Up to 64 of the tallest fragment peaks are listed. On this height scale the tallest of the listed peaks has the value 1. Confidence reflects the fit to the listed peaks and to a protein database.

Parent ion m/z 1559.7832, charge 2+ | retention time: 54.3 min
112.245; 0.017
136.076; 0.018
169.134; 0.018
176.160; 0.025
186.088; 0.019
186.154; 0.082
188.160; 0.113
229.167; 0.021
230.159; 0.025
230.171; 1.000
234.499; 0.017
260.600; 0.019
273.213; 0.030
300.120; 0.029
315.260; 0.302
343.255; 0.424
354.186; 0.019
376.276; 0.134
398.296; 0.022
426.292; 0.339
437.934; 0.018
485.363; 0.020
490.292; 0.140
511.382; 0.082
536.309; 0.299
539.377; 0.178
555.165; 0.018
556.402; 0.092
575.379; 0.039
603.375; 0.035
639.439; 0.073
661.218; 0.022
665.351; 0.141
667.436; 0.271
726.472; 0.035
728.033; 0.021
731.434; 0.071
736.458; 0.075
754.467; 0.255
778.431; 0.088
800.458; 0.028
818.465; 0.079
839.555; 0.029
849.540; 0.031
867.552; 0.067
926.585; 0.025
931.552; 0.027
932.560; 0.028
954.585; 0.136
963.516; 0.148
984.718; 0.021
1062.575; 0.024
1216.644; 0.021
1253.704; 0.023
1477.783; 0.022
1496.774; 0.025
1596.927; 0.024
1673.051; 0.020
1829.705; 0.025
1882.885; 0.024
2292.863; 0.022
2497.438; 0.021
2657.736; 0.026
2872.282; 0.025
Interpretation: [+229.1629]-LM[+15.9949]LQSISPSDAGEYTAM[+15.9949]VGQLEC[+57.0215]K[+229.1629]
Match confidence: very strong, 99%
Molecular formula: C127[13C]8H222N30[15N]2O45S3
Calculated mass: 3117.5438 Da
Precursor mass error: +2.6 ppm
Share of listed intensity explained: 78%
Source protein: Titin (Ttn, A2ASS6)
Protein's organism: Mus musculus
Observed mass: 3117.552 Da
Residues whose order the peaks leave open: S7-M17, G19-Q20
What each peak is: 136.076 = immonium Y | 230.171 = intact tag | 300.120 = int. PSD | 315.260 = a1 | 343.255 = b1 | 376.276 = y1 | 426.292 = b2-CH4SO | 490.292 = b2 | 536.309 = y2 | 539.377 = b3-CH4SO | 575.379 = a3 | 603.375 = b3 | 665.351 = y3 | 667.436 = b4-CH4SO | 731.434 = b4 | 754.467 = b5-CH4SO | 778.431 = y4 | 800.458 = b5-H2O | 818.465 = b5 | 867.552 = b6-CH4SO | 931.552 = b6 | 932.560 = b6 13C | 954.585 = b7-CH4SO | 963.516 = y6 | 1062.575 = y7 | 1253.704 = b10-CH4SO

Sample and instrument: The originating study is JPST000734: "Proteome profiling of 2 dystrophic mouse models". The biological source of the sample is Mus musculus. The digestion used trypsin. Instrument used: Q Exactive. Fragmentation used: HCD.